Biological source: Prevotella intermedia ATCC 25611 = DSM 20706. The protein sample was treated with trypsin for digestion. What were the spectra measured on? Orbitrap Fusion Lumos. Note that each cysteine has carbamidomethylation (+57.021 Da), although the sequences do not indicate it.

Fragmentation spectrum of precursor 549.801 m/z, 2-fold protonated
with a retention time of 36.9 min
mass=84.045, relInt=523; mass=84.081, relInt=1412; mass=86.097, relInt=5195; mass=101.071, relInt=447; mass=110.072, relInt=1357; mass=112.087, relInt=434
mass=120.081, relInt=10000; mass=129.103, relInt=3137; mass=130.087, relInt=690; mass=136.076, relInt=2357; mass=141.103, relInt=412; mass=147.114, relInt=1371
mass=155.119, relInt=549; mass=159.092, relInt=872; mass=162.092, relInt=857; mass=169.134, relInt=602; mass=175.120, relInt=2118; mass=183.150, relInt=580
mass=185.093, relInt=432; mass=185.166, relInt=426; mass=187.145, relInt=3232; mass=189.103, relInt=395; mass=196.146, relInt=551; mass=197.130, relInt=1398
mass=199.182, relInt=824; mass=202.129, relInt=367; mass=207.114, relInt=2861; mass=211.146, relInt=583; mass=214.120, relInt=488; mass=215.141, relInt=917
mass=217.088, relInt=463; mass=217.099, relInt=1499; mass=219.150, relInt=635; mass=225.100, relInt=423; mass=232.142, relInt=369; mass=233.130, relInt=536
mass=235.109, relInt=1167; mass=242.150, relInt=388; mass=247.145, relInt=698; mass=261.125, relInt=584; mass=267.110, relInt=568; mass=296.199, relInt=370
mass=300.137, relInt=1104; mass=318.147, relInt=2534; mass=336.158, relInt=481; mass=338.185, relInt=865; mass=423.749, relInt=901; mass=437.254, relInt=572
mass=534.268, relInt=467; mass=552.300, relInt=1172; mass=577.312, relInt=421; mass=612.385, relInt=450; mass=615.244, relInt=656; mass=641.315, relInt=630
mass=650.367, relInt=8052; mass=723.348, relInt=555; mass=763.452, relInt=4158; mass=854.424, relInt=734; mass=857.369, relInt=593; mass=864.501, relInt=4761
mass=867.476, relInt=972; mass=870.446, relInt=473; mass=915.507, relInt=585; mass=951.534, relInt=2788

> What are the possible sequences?
FSTLVNVYR
Confidence: high, 99%

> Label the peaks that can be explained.
175.12 (y1 +R), 338.19 (y2 +Y), 437.25 (y3 +V), 650.37 (y5 +VN), 763.45 (y6 +L), 864.50 (y7 +T), 951.53 (y8 +S), 235.11 (b2 +FS), 336.16 (b3 +T), 534.27 (y4-NH3), 423.75 (y7-H2O^2+), 217.10 (b2-H2O), 318.15 (b3-H2O), 207.11 (a2), 187.15 (internal TL-CO), 197.13 (internal TL-H2O), 214.12 (internal VN), 215.14 (internal TL), 86.10 (Imm-L/I), 112.09 (Imm-R-NH3), 120.08 (Imm-F), 136.08 (Imm-Y)

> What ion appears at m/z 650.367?
m/z 650.367 is due to y5, that is, the last 5 residues (VNVYR), charge 1+.

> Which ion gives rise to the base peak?
m/z 120.081, ion Imm-F, the immonium ion of phenylalanine.

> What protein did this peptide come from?
Tetratricopeptide repeat protein (CLI71_11495, A0A2A6ECS8), residues 204 to 212 (shared; other genes: 11).